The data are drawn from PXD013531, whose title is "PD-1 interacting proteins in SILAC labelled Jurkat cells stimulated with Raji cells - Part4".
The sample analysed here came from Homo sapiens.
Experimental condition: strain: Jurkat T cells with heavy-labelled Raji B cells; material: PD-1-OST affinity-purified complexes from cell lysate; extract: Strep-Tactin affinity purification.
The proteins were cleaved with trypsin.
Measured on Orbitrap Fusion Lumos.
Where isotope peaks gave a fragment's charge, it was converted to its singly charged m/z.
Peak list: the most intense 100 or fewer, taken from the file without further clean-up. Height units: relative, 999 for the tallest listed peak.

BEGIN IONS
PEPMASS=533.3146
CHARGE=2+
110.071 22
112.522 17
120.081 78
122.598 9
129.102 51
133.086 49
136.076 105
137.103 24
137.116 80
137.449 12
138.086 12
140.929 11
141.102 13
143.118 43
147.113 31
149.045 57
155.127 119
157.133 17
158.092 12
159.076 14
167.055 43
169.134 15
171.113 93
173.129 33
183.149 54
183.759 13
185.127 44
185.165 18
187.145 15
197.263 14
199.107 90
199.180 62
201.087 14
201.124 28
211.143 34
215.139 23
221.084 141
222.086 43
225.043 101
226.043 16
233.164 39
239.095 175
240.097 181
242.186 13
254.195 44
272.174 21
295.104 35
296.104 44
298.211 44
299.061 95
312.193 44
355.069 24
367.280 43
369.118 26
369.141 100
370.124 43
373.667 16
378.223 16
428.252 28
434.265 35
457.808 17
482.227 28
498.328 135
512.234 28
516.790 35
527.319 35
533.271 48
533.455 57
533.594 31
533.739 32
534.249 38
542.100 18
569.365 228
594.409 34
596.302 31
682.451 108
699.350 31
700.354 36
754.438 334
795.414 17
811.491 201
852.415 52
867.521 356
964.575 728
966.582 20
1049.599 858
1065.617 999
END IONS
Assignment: TPLC[Carbamidomethyl]NLLVK[Label:13C(6)15N(2)] (high, 99%)
Modified residues: carbamidomethylation on C4 and a heavy SILAC label on K9
Calculated monoisotopic mass: 1064.6144 Da
Precursor error: +0.3 ppm
Share of listed intensity explained: 42%
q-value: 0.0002
Protein's organism: Homo sapiens
Measured neutral mass: 1064.615 Da
Residues whose order the peaks leave open: N5-L6
Annotation: 1065.617: precursor, 964.575: y8, 867.521: y7, 754.438: y6, 155.127: y1, 171.113: a2, 199.107: b2, 137.116: y1-H2O, 312.193: b3, 254.195: y2, 367.280: y3, 434.265: y7 2+, 594.409: y5, 699.350: b6, 795.414: b7-NH3